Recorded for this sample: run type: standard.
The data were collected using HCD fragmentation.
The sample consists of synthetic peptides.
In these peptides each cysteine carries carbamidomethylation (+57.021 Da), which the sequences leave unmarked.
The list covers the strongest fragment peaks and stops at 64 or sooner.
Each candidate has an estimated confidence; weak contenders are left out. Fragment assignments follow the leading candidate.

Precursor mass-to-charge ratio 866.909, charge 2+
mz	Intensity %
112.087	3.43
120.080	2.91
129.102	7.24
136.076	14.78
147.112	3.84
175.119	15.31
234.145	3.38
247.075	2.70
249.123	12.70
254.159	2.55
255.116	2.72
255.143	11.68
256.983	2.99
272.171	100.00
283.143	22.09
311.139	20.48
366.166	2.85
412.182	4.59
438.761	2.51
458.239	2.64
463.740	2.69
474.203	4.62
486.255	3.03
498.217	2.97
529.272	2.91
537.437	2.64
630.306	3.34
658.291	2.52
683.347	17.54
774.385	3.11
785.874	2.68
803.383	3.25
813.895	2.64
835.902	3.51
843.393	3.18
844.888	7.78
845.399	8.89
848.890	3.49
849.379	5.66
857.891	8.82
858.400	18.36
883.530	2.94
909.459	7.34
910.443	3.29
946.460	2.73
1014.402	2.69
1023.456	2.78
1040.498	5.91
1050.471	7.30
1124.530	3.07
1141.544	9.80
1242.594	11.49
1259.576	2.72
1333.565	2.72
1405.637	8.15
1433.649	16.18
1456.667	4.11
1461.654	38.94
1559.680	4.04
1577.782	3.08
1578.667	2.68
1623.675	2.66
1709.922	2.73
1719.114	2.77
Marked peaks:
175.119,y1
272.171,y2
458.239,y4
529.272,y5
683.347,y7
463.740,y9 2+
630.306,y12 2+
311.139,b2
474.203,b3
1050.471,b8
1461.654,b13
254.159,y2-H2O
255.143,y2-NH3
909.459,y9-NH3
1040.498,y10-NH3
1141.544,y11-NH3
1242.594,y12-NH3
1405.637,y13-NH3
658.291,b5-H2O
283.143,a2
1433.649,a13
857.891,parent-H2O 2+
858.400,parent-NH3 2+
366.166,internal YTT
412.182,internal PGAGE
112.087,immonium R-NH3
120.080,immonium F
136.076,immonium Y
Potential peptides:
1. YFYTTMSRPGAGEPR (prob. 99%)
Modifications: none | Elemental formula: C77H113N21O23S | Calculated mass: 1731.8039 Da | Intensity explained: 73% | Order not shown by the fragments: Y1-F2, T4-M6, S7-R8, P9-G10, G12-E13